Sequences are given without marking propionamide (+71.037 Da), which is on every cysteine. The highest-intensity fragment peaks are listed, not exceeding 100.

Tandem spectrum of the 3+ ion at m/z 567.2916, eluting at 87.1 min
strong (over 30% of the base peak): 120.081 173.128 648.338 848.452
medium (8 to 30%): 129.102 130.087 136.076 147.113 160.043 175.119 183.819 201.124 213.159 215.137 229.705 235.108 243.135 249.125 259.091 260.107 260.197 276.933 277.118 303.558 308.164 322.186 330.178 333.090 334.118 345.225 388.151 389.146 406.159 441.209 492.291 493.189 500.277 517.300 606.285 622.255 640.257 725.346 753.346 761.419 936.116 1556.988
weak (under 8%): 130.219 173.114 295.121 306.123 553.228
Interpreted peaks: 147.113 is y1, 260.197 is y2, 517.300 is y4, 648.338 is y5, 761.419 is y6, 848.452 is y7, 201.124 is b2, 606.285 is b5, 753.346 is b6, 129.102 is y1-18, 130.087 is y1-17, 500.277 is y4-17, 330.178 is b3-18, 173.128 is a2, 725.346 is a6, 215.137 is internal EL-28, 235.108 is internal SF, 243.135 is internal EL, 249.125 is internal FE-28, 259.091 is internal EE, 260.107 is internal MQ, 277.118 is internal FE, 388.151 is internal FEE-18, 389.146 is internal MQE, 406.159 is internal FEE, 493.189 is internal SFEE, 553.228 is internal FEEF, 120.081 is imm. F
Ranked matches: {"ISFEEFVSLMQELK": "very high"}
Mods: none
Molecular formula: C78H122N16O24S
Calculated mass: 1698.8539 Da
Precursor mass error: -0.5 ppm
Bonds covered: 9 of 13
Measured neutral mass: 1698.853 Da
Order not shown by the fragments: I1-S2, F3-E5, Q11-E12

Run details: The sample material stems from Bos taurus. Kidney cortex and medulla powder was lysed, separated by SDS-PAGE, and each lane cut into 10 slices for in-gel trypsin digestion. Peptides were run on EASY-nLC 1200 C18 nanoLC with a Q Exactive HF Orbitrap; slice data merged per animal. Conditions of this sample: strain: German Holstein; material: kidney cortex and medulla; medium: total mixed ration, 15% crude protein. The proteins had been digested by trypsin. Instrument for these spectra: Q Exactive HF.